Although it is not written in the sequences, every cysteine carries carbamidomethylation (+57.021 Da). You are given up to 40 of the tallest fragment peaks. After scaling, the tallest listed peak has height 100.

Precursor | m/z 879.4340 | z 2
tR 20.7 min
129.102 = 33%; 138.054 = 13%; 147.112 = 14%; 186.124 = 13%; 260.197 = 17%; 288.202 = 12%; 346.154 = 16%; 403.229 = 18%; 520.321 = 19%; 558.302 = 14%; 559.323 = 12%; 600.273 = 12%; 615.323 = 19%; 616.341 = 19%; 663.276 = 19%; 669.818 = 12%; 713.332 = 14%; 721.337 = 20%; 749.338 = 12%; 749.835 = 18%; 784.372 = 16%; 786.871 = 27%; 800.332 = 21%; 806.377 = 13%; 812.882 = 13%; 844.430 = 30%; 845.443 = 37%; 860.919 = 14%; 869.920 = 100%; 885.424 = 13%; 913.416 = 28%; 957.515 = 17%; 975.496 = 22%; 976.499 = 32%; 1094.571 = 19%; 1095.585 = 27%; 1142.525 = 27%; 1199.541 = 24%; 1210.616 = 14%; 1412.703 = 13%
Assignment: GKCTTDHISAAGPW(ox)LK
Confidence: favoured
Lower-ranked matches: GKCTTDHISAAGP(ox)WLK (outside chance)
Peak labels under the best match: y1-H2O 129.102, y1 147.112, b2 186.124, y2 260.197, b3 346.154, y4 559.323, b12^2 600.273, y5 616.341, b6 663.276, b14^2 749.835, y14^2 786.871, b7 800.332, b15^2 806.377, y8 845.443, a8 885.424, b8 913.416, y10 1095.585, b11 1142.525, b12 1199.541, y11 1210.616, y13 1412.703

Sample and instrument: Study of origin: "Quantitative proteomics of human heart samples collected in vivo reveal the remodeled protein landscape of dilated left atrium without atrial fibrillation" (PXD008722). Source species: Homo sapiens. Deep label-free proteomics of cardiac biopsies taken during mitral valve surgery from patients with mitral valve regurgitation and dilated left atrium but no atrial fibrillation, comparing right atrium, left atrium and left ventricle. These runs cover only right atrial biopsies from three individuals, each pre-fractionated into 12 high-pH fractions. The sample: material: right atrium biopsy; clinical group: mitral valve regurgitation; fraction: 11. The protease used was trypsin. Instrument: Q Exactive; fragmentation: HCD.